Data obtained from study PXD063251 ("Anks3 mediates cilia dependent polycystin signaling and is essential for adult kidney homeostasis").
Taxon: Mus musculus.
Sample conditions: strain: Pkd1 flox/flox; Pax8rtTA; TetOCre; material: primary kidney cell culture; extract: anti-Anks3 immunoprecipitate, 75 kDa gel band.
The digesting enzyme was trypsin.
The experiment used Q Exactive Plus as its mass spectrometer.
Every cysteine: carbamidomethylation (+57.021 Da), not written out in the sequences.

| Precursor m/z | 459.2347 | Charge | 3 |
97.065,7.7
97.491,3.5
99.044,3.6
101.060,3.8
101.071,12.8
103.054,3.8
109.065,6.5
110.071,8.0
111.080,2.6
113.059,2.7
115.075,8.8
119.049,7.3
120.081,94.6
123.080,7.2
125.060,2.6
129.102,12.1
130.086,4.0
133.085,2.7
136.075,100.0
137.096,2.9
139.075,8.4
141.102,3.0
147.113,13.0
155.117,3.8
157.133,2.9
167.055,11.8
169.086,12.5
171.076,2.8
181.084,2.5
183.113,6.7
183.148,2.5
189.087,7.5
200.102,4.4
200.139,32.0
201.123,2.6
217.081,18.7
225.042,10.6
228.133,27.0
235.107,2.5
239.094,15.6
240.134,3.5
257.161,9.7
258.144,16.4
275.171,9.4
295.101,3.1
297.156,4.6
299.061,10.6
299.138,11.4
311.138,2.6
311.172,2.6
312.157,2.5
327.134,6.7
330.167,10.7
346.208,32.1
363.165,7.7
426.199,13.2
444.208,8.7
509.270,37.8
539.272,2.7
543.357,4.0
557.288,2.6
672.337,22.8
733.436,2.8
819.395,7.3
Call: NISELFYYAQK 0.99
PTMs: none
Elemental formula: C65H94N14O19
Monoisotopic mass: 1374.6820 Da
Explained intensity: 75%
Identified fragments: Y immonium = 136.075; F immonium = 120.081; y4 = 509.270; y3 = 346.208; a2 = 200.139; b2 = 228.133; y5 = 672.337; internal-SE = 217.081; y2-NH3 = 258.144; b4-H2O = 426.199; y1 = 147.113; Q immonium = 101.071; y1-H2O = 129.102; internal-YY-CO = 299.138; internal-ISE = 330.167; y2-H2O = 257.161; y2 = 275.171; b4 = 444.208; internal-YAQ = 363.165; internal-SE-CO = 189.087; y6 = 819.395; internal-IS-H2O = 183.113; internal-YY = 327.134; b3-H2O = 297.156; internal-AQ = 200.102; y1-NH3 = 130.086; internal-IS = 201.123; internal-FY = 311.138; b5 = 557.288; internal-YA = 235.107; internal-ISE-H2O = 312.157